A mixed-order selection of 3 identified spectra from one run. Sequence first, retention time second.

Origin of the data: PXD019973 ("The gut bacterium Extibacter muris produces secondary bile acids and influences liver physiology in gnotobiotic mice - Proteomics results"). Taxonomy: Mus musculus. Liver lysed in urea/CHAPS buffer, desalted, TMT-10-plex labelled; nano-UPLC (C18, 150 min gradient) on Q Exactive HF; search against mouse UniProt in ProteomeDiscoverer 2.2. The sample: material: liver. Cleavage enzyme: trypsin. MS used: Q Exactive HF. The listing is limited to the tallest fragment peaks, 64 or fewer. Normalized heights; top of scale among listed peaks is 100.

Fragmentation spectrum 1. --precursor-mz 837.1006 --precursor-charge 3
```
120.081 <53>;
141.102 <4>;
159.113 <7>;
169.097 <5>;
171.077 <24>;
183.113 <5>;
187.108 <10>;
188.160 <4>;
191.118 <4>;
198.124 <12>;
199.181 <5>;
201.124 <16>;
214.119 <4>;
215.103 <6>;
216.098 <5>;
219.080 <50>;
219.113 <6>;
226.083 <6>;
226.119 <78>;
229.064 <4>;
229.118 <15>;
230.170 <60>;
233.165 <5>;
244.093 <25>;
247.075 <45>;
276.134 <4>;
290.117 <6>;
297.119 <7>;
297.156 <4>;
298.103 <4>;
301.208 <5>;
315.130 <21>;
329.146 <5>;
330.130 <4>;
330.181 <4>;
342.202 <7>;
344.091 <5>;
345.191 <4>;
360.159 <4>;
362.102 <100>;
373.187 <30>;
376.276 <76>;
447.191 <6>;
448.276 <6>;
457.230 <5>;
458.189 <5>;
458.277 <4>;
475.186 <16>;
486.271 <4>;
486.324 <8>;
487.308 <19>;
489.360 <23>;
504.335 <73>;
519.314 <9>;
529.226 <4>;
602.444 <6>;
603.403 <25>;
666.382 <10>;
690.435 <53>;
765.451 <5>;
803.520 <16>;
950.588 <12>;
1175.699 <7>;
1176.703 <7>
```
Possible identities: {"DMDLIDVNEAFAPQFLSVQK(+229.16)": 0.99}
Fragment annotation: b3 362.10 | internal PQ 226.12 | y1 376.28 | y2 504.34 | whole tag 230.17 | y4 690.44 | Imm-F 120.08 | a2 219.08 | b2 247.08 | internal PQF 373.19 | y3 603.40 | internal NE 244.09 | internal NEA 315.13 | y2-NH3 487.31 | b4 475.19 | internal LS 201.12 | y5 803.52 | internal DL 229.12 | internal PQ-CO 198.12 | y6 950.59 | internal SV 187.11 | y2-H2O 486.32 | internal DLI 342.20 | y8 M+1 1176.70 | y8 1175.70 | internal NEA-H2O 297.12 | internal SV-CO 159.11 | internal DV 215.10 | a4 447.19 | internal NE-H2O 226.08 | internal AF 219.11 | b3-H2O 344.09 | internal DLID 457.23 | internal DVNE 458.19 | internal DVN 329.15 | internal AP 169.10 | internal LS-H2O 183.11 | internal NE-CO 216.10 | internal AF-CO 191.12 | internal PQFL 486.27 | internal AP-CO 141.10 | b2-H2O 229.06 | internal QF 276.13 | internal VN 214.12 | internal APQ 297.16 | internal MDL 360.16
tR = 111.6 min

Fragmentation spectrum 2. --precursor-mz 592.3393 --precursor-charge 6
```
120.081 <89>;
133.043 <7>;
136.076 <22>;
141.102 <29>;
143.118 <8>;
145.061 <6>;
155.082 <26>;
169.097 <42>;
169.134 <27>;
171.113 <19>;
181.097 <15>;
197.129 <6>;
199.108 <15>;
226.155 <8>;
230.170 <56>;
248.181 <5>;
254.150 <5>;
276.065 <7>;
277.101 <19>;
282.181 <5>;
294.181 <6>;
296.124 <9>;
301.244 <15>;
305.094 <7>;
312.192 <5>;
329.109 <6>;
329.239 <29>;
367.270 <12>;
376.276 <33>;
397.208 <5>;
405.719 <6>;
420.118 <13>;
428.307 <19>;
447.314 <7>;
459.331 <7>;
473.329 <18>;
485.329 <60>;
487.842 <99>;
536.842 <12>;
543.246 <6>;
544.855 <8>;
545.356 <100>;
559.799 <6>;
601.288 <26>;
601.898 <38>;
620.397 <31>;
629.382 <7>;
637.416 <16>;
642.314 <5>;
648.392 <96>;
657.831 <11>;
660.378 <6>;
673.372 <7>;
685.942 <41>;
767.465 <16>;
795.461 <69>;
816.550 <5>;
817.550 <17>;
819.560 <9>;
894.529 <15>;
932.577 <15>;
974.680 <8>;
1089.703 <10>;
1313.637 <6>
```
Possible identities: {"(+229.16)-VVGYFVSGC(+57.02)DPTIMGIGPVPAIN(+0.98)GALK(+229.16)K(+229.16)": 0.99}
Fragment annotation: y6++ 545.36 | y5++ 487.84 | b4 648.39 | Imm-F 120.08 | b5 795.46 | b3 485.33 | whole tag 230.17 | internal PA 169.10 | y9++ 685.94 | y7++ 601.90 | y1 376.28 | a4 620.40 | internal PA-CO 141.10 | b1 329.24 | internal PV-CO 169.13 | internal GP 155.08 | Imm-Y 136.08 | internal GI 171.11 | b2 428.31 | y8++ 637.42 | a5 767.47 | a1 301.24 | b6 894.53 | internal PT-H2O 181.10 | internal PT 199.11 | internal SGC(+57.02)D 420.12 | y6-NH3++ 536.84 | y2++ 367.27 | y6 1089.70 | internal GI-CO 143.12 | y5 974.68 | internal C(+57.02)D 276.07 | y4++ 459.33 | internal SGC(+57.02) 305.09 | Imm-C(cam) 133.04 | b10 1313.64 | internal PVP 294.18 | internal PV 197.13 | internal SG 145.06 | internal PAI 282.18 | internal PTI 312.19 | internal GPV 254.15 | internal PAIN(+0.98) 397.21
tR = 106.1 min

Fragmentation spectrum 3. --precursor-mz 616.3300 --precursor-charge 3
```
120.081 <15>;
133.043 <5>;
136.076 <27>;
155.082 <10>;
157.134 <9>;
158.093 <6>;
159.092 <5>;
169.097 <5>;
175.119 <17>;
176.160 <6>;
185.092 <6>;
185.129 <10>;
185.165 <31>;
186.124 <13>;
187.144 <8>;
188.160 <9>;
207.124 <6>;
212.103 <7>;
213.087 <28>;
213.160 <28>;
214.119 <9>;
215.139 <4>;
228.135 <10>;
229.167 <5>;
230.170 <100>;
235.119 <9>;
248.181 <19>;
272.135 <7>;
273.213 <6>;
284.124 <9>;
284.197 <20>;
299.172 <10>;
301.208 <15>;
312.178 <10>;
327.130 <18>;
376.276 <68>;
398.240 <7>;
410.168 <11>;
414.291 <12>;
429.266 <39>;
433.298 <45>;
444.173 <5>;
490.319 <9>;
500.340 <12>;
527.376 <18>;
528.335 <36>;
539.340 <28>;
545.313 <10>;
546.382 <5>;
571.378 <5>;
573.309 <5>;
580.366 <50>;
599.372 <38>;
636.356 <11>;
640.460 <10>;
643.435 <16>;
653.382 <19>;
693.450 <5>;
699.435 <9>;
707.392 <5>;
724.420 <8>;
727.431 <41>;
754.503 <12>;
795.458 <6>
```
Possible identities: {"VIAINVDDPDAANYK(+229.16)": 0.99}
Fragment annotation: whole tag 230.17 | y1 376.28 | a2 185.17 | b2 213.16 | y2 539.34 | Imm-Y 136.08 | b3 284.20 | y3 653.38 | y3-NH3 636.36 | internal AIN 299.17 | internal PDA 284.12 | y4 724.42 | internal AINV 398.24 | y5 795.46 | y4-NH3 707.39 | internal NVDD 444.17
tR = 68.5 min